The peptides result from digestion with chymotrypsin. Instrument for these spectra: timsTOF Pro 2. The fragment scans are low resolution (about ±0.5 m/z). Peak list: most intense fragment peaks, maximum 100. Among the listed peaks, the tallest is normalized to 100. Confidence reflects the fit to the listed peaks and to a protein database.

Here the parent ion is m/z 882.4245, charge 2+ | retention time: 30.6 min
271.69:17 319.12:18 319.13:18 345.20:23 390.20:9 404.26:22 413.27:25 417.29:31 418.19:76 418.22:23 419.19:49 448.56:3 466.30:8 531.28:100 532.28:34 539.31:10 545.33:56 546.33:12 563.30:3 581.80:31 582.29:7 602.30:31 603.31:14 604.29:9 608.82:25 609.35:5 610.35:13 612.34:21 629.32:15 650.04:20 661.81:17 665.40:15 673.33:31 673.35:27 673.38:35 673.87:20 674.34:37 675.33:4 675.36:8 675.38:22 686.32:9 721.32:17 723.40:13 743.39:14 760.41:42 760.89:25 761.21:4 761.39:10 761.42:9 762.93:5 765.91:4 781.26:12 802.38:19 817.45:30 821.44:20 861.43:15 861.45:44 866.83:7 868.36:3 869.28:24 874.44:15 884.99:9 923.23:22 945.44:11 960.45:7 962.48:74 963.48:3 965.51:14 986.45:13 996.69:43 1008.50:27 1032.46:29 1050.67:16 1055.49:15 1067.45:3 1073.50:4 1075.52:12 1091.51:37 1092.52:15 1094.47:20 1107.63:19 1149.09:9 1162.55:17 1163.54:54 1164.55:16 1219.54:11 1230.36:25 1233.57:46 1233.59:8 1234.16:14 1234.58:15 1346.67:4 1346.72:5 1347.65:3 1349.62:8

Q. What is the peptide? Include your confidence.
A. [Acetyl]-M[Oxidation]EVLAAETTSQQERL
Confidence: confident
Could also be: nothing close

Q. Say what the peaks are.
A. 319.13 b2; 390.20 a3; 417.29 y3; 418.19 b3; 531.28 b4; 532.28 b4 isotope; 545.33 y4; 581.80 y10^2+; 602.30 b5; 603.31 b5 isotope; 673.33 y5 or b6; 674.34 y12^2+; 723.40 y13^2+; 743.39 y6-17; 760.41 y6; 802.38 b7; 861.45 y7; 945.44 y8-17; 962.48 y8; 963.48 y8 isotope; 986.45 b9-18; 1091.51 y9; 1092.52 y9 isotope; 1162.55 y10; 1219.54 b11; 1233.57 y11; 1346.72 y12; 1347.65 b12

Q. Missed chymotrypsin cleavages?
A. 1 in total, after L4.

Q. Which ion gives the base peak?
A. That peak, m/z 531.28, is b4: the first 4 residues (MEVL), charge 1+.

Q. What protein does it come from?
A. Paralemmin-1 (PALM, O75781), residues 1 to 15.

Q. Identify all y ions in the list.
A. y3, y4, y6, y7, y8, y9, y10, y11, y12 and y13.